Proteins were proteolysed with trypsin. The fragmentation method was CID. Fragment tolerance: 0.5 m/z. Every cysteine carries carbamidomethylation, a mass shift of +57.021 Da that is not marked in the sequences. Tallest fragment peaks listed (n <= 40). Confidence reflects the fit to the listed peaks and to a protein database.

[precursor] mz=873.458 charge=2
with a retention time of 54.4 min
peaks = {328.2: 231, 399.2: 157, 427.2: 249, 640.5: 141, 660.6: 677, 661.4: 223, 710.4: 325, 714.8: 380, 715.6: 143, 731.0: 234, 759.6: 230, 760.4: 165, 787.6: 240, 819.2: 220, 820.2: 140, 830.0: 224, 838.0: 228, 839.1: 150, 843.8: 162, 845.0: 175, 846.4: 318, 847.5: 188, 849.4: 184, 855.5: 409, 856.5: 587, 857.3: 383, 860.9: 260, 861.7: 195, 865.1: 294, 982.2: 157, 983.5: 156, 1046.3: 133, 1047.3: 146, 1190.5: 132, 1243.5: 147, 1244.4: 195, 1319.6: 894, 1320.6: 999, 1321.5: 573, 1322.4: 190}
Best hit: VEVVPIQYSNEALER (90%)
Matched intensity: 22%
Backbone bonds with an ion: 3 of 14
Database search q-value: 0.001
Observed mass: 1744.901 Da
Order not fixed by the main ion series: V1-E2, P5-R15
Assigned peaks: y11 1319.6 | y11^2 660.6 | b4 427.2 | b3 328.2 | y13^2 759.6 | a4 or y3-H2O 399.2